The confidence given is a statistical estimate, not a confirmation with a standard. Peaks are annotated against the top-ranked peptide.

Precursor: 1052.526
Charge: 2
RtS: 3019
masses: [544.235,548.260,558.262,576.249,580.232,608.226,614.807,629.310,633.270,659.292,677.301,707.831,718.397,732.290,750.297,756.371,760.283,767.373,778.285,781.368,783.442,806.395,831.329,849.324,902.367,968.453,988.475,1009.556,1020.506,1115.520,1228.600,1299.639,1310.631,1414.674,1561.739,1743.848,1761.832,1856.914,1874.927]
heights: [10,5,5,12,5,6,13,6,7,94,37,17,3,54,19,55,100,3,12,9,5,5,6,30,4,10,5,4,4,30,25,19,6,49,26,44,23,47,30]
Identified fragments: b7 756.371, b9 968.453, b10 1115.520, b10^2 558.262, b11 1228.600, b11^2 614.807, b12 1299.639, b13 1414.674, b13^2 707.831, b14 1561.739, b14^2 781.368, b16 1761.832, b17 1874.927, b16-H2O 1743.848, b17-H2O 1856.914
First choice: FSDGHIVPDFIADFISIPN
Match confidence: 0.99
Modifications: none
Monoisotopic mass: 2103.0313 Da
Intensity explained: 48%
Backbone bonds with an ion: 9 of 18
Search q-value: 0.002
Termini: one end was not made by the enzyme
Residues the ladder does not order: F1-V7, P8-D9, I15-S16, P18-N19

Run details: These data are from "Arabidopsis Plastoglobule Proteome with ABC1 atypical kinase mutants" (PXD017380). Origin (species): Arabidopsis thaliana. Experimental condition: strain: Col-0; time: 2.5 weeks growth; medium: soil, 16 hour photoperiod. enzyme=trypsin. Instrument of acquisition: Q Exactive.